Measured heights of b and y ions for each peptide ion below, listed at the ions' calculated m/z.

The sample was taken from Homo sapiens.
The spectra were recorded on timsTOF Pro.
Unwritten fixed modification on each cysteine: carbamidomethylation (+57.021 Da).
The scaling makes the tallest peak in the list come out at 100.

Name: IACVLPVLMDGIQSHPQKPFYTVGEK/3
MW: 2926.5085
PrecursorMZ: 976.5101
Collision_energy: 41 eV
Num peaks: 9
345.159 45 b3+
444.228 74 b4+
557.312 75 b5+
753.433 63 b7+
908.473 59 y16++
1088.049 43 y19++
1186.109 56 y21++
1242.651 100 y22++
1292.186 43 y23++

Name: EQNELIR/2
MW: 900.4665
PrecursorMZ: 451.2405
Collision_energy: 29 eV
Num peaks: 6
288.203 56 y2+
372.151 46 b3+
401.287 82 y3+
530.330 41 y4+
644.373 100 y5+
772.431 39 y6+

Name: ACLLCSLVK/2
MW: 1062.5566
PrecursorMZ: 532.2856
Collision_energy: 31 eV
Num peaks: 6
246.181 72 y2+
345.159 100 b3+
446.297 37 y4+
606.328 77 y5+
719.412 78 y6+
832.496 56 y7+

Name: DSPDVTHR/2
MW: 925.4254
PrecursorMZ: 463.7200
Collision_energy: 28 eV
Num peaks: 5
413.226 23 y3+
415.146 41 b4+
512.294 54 y4+
627.321 100 y5+
724.374 64 y6+

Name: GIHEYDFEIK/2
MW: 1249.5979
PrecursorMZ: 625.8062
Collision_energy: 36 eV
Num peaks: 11
308.172 87 b3+
437.214 55 b4+
536.308 67 y4+
600.278 58 b5+
715.305 80 b6+
814.398 83 y6+
862.373 43 b7+
943.441 65 y7+
991.416 100 b8+
1080.500 27 y8+
1104.500 81 b9+

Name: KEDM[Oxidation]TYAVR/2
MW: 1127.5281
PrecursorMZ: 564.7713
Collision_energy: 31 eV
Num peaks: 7
373.172 100 b3+
508.288 89 y4+
609.336 96 y5+
621.255 71 b5+
756.371 93 y6+
871.398 85 y7+
1000.440 38 y8+